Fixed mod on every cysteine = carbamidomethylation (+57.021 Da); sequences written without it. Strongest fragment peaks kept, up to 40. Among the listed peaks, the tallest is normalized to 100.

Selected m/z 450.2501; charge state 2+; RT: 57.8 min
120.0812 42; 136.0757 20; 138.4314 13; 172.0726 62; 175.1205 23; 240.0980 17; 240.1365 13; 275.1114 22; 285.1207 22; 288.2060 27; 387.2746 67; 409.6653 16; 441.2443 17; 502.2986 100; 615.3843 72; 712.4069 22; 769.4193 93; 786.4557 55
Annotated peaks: 172.0726 is internal GN; 175.1205 is y1; 285.1207 is b3; 288.2060 is y2; 387.2746 is y3; 441.2443 is prec-H2O 2+; 502.2986 is y4; 615.3843 is y5; 712.4069 is y6-NH3; 769.4193 is y7-NH3; 786.4557 is y7
Peptide: [Acetyl]-AGNLDVLR
Conf.: 99%
Chemical formula: C38H66N12O13; Monoisotopic mass: 898.4872 Da; Backbone bonds with an ion: 6 of 7; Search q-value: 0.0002; Protein's organism: Aspergillus oryzae; Measured neutral mass: 898.486 Da; Order not fixed by the main ion series: G2-N3

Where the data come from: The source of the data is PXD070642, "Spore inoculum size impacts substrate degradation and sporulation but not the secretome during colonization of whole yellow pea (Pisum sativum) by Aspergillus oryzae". Species in the dataset: Lathyrus oleraceus and Aspergillus oryzae RIB40. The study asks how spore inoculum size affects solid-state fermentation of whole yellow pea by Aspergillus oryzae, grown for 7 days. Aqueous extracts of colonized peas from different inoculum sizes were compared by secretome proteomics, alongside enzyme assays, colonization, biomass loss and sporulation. Sample conditions: material: aqueous extract of colonized pea; time: 7 days; medium: whole yellow pea (solid-state fermentation). The digesting enzyme was trypsin. The instrument in this experiment was Orbitrap Exploris 480.